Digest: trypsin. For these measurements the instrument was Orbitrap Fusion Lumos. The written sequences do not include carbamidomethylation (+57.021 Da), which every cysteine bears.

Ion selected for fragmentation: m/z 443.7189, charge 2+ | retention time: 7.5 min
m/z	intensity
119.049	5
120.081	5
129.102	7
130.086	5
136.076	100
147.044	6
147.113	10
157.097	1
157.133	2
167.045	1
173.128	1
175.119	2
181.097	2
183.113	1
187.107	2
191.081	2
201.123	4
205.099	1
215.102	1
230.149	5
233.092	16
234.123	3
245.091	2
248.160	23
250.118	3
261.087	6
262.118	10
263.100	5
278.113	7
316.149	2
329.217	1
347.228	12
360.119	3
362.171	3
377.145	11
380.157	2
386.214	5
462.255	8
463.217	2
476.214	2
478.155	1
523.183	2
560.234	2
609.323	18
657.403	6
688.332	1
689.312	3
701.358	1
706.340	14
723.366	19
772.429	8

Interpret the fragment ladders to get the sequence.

The precursor m/z of 443.7189 at charge 2+ translates to a neutral mass of 885.423 Da.

y series | from C-terminus | start H2O + H+ (19.018):
y1 147.113: +128.095 = K
y2 248.160: +101.047 = T
y3 347.228: +99.068 = V
y4 462.255: +115.027 = D
y5 609.323: +147.068 = F
y6 723.366: +114.043 = N
From the last y ion to the intact peptide (MH+): 163.06 = Y

Match = YNFDVTK, mass (calc.) = 885.423 Da.

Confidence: confident
Explained peaks:
136.076: imm Y
248.160: y2
723.366: y6
609.323: y5
706.340: y6-NH3
347.228: y3
377.145: internal NFD
262.118: internal NF
147.113: y1
462.255: y4
278.113: b2
129.102: y1-H2O
261.087: b2-NH3
120.081: imm F
130.086: y1-NH3
230.149: y2-H2O
263.100: internal FD
201.123: internal VT
362.171: internal FDV
234.123: internal NF-CO
250.118: a2
476.214: internal NFDV
523.183: b4-NH3
316.149: internal DVT
463.217: internal FDVT
187.107: internal DV-CO
173.128: internal VT-CO
215.102: internal DV
183.113: internal VT-H2O
329.217: y3-H2O